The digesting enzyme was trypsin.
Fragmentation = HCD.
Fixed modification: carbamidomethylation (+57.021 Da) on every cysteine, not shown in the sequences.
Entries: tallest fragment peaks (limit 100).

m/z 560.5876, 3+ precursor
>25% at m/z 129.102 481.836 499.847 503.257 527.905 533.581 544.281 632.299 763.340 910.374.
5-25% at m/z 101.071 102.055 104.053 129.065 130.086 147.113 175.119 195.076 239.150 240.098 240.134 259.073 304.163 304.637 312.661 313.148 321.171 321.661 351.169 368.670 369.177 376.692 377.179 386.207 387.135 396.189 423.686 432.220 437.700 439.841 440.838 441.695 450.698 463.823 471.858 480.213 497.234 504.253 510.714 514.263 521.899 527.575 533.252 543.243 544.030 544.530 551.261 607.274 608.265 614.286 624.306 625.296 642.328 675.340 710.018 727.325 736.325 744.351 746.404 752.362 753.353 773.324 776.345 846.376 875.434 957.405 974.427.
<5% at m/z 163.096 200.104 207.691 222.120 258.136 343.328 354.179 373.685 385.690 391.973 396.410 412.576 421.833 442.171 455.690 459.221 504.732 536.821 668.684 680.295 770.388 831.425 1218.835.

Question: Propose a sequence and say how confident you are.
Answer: QKEQQQM(ox)MEAQER (0.99)

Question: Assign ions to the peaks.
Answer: 175.119 is y1 +R, 304.163 is y2 +E, 432.220 is y3 +Q, 503.257 is y4 +A, 632.299 is y5 +E, 763.340 is y6 +M, 910.374 is y7 +M(ox), 455.690 is y7(2+), 776.345 is y12(2+), 386.207 is b3 +QKE, 514.263 is b4 +Q, 642.328 is b5 +Q, 321.661 is b5(2+), 770.388 is b6 +Q, 385.690 is b6(2+), 614.286 is y5-H2O, 846.376 is y7-CH4SO, 510.714 is y8-H2O(2+), 744.351 is y12-CH4SO(2+), 239.150 is b2-H2O, 240.134 is b2-NH3, 369.177 is b3-NH3, 497.234 is b4-NH3, 624.306 is b5-H2O, 625.296 is b5-NH3, 312.661 is b5-H2O(2+), 313.148 is b5-NH3(2+), 752.362 is b6-H2O, 753.353 is b6-NH3, 376.692 is b6-H2O(2+), 377.179 is b6-NH3(2+), 450.698 is b7-NH3(2+), 680.295 is b11-NH3(2+), 101.071 is a1, 200.104 is int(AQ), 102.055 is immonium E, 104.053 is immonium M

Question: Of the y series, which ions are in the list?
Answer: y1, y2, y3, y4, y5, y6, y7 and y12.

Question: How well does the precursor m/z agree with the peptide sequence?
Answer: The calculated value is m/z 560.5874, and the resulting error is +0.4 ppm.